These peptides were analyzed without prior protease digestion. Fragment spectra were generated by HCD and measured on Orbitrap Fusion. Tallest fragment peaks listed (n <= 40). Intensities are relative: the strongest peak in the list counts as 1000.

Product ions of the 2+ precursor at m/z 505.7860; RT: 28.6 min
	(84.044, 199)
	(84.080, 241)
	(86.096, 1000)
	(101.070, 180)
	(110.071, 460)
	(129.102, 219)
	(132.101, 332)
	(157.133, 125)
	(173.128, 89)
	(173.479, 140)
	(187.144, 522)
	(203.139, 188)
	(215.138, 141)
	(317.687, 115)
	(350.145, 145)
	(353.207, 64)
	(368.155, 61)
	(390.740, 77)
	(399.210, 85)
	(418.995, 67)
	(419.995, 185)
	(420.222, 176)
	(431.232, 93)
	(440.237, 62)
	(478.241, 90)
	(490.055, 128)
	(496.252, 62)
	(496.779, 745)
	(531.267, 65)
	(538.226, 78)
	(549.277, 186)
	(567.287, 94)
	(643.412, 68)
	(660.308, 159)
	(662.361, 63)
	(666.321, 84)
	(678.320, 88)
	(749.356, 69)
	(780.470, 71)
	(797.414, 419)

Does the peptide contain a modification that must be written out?
No, nothing to report.

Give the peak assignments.
84.044 -> Imm-E-H2O, 84.080 -> Imm-K-NH3, 86.096 -> Imm-L/I, 101.070 -> Imm-Q, 110.071 -> Imm-H, 132.101 -> y1, 203.139 -> y2, 350.145 -> b3-H2O, 368.155 -> b3, 390.740 -> y7 2+, 431.232 -> b8-H2O 2+, 440.237 -> b8 2+, 478.241 -> b4-H2O, 496.252 -> b4, 496.779 -> p-H2O 2+, 549.277 -> b5-H2O, 567.287 -> b5, 643.412 -> y6, 662.361 -> b6-H2O, 780.470 -> y7

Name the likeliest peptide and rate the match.
ETHKAIQAL
Probability correct: 99%

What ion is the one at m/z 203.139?
The annotation at m/z 203.139 is y2, which stands for the last 2 residues (AL), charge 1+.

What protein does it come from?
Poly(U)-binding-splicing factor PUF60 (PUF60, Q9UHX1), residues 524 to 532.

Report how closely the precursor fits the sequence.
By calculation the m/z is 505.7851, which means an error of +1.8 ppm.